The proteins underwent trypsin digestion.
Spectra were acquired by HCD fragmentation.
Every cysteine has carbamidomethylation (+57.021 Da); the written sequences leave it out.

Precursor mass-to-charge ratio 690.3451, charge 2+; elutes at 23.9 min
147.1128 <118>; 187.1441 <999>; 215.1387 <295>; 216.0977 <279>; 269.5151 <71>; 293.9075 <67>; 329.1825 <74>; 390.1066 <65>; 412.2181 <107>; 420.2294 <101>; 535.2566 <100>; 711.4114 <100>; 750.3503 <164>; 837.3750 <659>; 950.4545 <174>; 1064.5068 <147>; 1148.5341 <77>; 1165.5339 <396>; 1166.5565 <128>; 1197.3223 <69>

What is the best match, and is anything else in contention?
TITNISTNDCIK
How sure: 0.99

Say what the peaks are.
147.1128 is y(1); 187.1441 is a(2); 215.1387 is b(2); 216.0977 is internal-TN; 329.1825 is internal-ITN; 390.1066 is internal-NDC; 412.2181 is b(4)-18; 420.2294 is y(3); 535.2566 is y(4); 750.3503 is y(6); 837.3750 is y(7); 950.4545 is y(8); 1064.5068 is y(9); 1148.5341 is y(10)-17; 1165.5339 is y(10)

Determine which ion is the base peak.
The ion a(2) gives the peak at m/z 187.1441; it corresponds to the first 2 residues (TI), charge 1+, minus CO.

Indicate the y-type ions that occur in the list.
y1, y3, y4, y6, y7, y8, y9 and y10.